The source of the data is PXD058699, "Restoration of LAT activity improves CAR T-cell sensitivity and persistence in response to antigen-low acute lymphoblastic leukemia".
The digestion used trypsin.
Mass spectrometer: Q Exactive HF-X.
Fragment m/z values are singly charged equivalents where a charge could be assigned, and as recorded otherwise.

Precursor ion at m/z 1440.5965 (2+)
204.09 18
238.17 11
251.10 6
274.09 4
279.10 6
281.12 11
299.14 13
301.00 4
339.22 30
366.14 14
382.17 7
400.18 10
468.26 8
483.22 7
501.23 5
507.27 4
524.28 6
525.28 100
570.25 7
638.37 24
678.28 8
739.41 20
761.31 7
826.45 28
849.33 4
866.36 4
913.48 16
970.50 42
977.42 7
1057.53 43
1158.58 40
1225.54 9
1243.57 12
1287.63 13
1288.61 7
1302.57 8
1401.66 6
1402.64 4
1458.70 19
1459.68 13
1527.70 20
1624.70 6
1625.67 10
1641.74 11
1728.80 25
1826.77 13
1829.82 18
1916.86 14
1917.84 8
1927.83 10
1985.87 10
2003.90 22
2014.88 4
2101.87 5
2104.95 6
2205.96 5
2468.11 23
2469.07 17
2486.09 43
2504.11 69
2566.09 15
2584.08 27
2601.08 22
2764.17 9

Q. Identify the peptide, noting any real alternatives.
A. DYPSNTTSSTSNS[Phospho]GNETSGSSTIGETSK[Label:2H(4)] (good, 95%)

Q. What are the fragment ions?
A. y5 (525.28) | y26-H3PO4 (2504.11) | y11 (1057.53) | y10 (970.50) | y12 (1158.58) | y3 (339.22) | y8 (826.45) | y26-H2O (2584.08) | y18-H3PO4 (1728.80) | y6 (638.37) | y21-H3PO4 (2003.90) | y7 (739.41) | y16-H3PO4 (1527.70) | y15 (1458.70) | y19-H3PO4 (1829.82) | y9 (913.48) | y20-H3PO4 (1916.86) | internal-PSN (299.14) | y13 (1287.63) | y18 (1826.77) | y17-H3PO4 (1641.74) | internal-PSN-H2O (281.12) | y2 (238.17) | y16 (1625.67) | y19 (1927.83) | internal-PSNT (400.18) | y4 (468.26) | b6 (678.28) | b7-H2O (761.31) | a2 (251.10) | y22-H3PO4 (2104.95) | y14 (1401.66) | b2 (279.10) | y21 (2101.87) | internal-PSNTT (501.23) | b8 (866.36) | b8-NH3 (849.33) | y5-H2O (507.27)

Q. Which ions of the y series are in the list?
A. y2, y3, y4, y5, y6, y7, y8, y9, y10, y11, y12, y13, y14, y15, y16, y18, y19 and y21.